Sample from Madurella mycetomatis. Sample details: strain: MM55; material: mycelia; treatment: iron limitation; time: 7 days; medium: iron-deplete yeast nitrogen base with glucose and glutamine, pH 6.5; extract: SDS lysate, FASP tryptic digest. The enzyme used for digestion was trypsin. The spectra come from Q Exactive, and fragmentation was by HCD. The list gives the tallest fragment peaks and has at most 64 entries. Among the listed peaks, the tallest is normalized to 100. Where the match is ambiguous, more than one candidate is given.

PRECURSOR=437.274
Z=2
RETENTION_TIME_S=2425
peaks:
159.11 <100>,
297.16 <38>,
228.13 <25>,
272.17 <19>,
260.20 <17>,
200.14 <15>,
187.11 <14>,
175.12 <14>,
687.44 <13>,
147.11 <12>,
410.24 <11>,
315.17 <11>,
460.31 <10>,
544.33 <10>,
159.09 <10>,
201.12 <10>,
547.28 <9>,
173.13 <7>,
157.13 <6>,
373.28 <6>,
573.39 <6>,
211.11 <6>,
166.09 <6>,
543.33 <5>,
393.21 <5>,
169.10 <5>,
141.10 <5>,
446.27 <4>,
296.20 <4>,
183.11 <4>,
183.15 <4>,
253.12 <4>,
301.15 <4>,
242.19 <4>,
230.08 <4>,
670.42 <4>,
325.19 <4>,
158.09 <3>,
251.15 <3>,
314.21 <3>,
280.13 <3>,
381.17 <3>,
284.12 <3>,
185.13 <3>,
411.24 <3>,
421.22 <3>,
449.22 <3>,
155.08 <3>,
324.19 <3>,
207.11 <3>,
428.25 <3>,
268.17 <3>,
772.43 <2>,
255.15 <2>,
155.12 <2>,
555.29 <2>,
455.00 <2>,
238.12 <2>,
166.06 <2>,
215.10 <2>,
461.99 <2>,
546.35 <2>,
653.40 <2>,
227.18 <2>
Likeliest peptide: SVNLSILK 99%
PTMs: none
Monoisotopic mass: 872.5331 Da
Bonds covered: 6 of 7
Organism: Madurella mycetomatis
Measured neutral mass: 872.533 Da
Ion assignments:
a2 159.11
internal NLS-H2O 297.16
y2 260.20
b2 187.11
y6 687.44
y1 147.11
internal NLS 315.17
y4 460.31
y3 373.28
y5 573.39
b2-H2O 169.10
internal LSI-H2O 296.20
b3 301.15
y2-H2O 242.19
y6-NH3 670.42
internal LSI 314.21
b3-NH3 284.12
internal NLSI 428.25